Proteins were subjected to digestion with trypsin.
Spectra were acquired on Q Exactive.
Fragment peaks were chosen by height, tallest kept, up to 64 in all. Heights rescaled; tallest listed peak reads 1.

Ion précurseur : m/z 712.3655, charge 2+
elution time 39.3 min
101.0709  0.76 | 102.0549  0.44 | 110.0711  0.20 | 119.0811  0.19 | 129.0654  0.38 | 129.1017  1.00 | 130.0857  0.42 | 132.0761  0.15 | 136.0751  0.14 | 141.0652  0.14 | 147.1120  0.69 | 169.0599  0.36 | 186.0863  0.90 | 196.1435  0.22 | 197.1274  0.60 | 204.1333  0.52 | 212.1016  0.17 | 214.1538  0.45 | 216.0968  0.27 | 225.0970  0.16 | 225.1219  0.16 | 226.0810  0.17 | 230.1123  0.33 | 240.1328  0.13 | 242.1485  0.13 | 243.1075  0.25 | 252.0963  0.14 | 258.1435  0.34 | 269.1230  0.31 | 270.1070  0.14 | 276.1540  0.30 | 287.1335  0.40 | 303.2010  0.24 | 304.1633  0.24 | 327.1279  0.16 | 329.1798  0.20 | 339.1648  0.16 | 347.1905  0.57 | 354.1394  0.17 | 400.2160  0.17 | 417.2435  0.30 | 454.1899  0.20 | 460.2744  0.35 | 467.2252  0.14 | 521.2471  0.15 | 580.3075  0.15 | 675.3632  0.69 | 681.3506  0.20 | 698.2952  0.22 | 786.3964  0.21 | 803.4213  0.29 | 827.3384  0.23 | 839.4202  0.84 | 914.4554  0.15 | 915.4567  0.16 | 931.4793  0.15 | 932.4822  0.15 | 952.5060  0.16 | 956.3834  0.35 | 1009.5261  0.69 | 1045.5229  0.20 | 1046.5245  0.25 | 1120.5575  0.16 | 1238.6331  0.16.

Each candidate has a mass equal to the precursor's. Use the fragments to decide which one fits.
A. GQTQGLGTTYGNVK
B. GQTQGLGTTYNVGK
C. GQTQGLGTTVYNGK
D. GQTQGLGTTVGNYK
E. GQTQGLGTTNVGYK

It's B: GQTQGLGTTYNVGK. Per candidate, the matched b and y ions number 10 for A, 12 for B, 10 for C, 9 for D and 9 for E.

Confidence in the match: very strong
Assignments:
129.10: y1-H2O+
186.09: b2+
839.42: y8+
101.07: imm. Q
1009.53: y10+
147.11: y1+
204.13: y2+
130.09: y1-NH3+
287.13: b3+
169.06: b2-NH3+
269.12: b3-H2O+
417.24: y4+
303.20: y3+
329.18: int. GLGT
681.35: y6+
400.22: y4-NH3+
1120.56: y11-NH3+
952.51: y9+
1238.63: y12+
580.31: y5+
270.11: b3-NH3+
136.08: imm. Y
Looks chimeric with: QLDDKDEEINQQSQLAEK, 3+, precursor 711.01. Ions: b2+ 242.15, y2+ 276.15, y3+ 347.19, y4+ 460.27, y6+ 675.36, y7+ 803.42, y8+ 931.48, y9+ 1045.52